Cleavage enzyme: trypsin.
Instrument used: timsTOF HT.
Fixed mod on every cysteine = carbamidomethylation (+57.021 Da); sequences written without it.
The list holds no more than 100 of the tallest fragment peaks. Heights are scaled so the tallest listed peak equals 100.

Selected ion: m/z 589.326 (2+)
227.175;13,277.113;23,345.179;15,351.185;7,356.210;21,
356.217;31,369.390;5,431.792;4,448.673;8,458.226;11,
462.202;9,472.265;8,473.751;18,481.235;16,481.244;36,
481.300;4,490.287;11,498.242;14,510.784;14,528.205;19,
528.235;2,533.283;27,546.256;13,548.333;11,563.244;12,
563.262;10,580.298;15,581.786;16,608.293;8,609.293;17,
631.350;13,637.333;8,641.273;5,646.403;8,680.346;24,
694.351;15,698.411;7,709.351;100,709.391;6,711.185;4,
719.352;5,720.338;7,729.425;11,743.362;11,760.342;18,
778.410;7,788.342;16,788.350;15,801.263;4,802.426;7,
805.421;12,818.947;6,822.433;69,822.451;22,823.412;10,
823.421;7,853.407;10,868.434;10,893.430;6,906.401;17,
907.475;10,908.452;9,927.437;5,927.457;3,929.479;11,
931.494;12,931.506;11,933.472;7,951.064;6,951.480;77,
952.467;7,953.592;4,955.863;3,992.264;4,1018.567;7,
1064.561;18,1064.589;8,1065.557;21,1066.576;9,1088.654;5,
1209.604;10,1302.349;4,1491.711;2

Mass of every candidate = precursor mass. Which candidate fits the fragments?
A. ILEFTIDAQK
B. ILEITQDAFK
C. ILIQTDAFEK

B
b and y ions that find a matching peak: 5 for A, 7 for B and 4 for C.

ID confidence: near certain
Assigned peaks:
- y6, 709.35
- y7 +I, 822.43
- y8 +E, 951.48
- y9 +L, 1064.56
- b2 +IL, 227.18
- b3 +E, 356.22
- b6 +ITQ, 698.41
- y8-H2O, 933.47
- int(ITQD), 458.23
- y9 isotope, 1065.56